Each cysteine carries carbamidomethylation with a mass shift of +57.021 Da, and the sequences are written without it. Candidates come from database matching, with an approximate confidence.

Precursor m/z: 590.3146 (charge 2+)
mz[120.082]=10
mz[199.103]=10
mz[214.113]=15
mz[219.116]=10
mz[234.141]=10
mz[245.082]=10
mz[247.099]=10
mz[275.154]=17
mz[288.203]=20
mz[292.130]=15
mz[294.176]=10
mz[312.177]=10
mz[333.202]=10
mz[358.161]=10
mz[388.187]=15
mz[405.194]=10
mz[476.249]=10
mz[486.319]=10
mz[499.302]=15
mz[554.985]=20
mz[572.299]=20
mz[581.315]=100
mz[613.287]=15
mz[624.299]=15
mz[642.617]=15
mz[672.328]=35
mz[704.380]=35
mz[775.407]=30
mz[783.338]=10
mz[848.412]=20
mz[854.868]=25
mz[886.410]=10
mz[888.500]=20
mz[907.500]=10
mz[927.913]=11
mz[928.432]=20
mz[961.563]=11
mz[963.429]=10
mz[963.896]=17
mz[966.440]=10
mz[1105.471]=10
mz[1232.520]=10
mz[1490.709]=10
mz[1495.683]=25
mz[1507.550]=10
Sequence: QYLAIDEISK, 90%
Modified residues: none
Chemical formula: C53H86N12O18
Mass error: -3.1 ppm
Cleavages seen: 4 of 9
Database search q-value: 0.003
Protein match: Inositol 1,4,5-trisphosphate-gated calcium channel ITPR3 (Itpr3, P70227)
Species: Mus musculus
Peak assignments: {"234.141": "y2", "292.130": "b2", "358.161": "int. IDE", "388.187": "b3-NH3", "476.249": "b4", "572.299": "b5-NH3", "581.315": "precursor-H2O^2", "704.380": "y6", "775.407": "y7", "888.500": "y8"}

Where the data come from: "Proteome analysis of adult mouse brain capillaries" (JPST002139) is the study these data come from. The biological source of the sample is Mus musculus. Recorded for this sample: time: adult. Digestion: trypsin. Source instrument: TripleTOF 5600.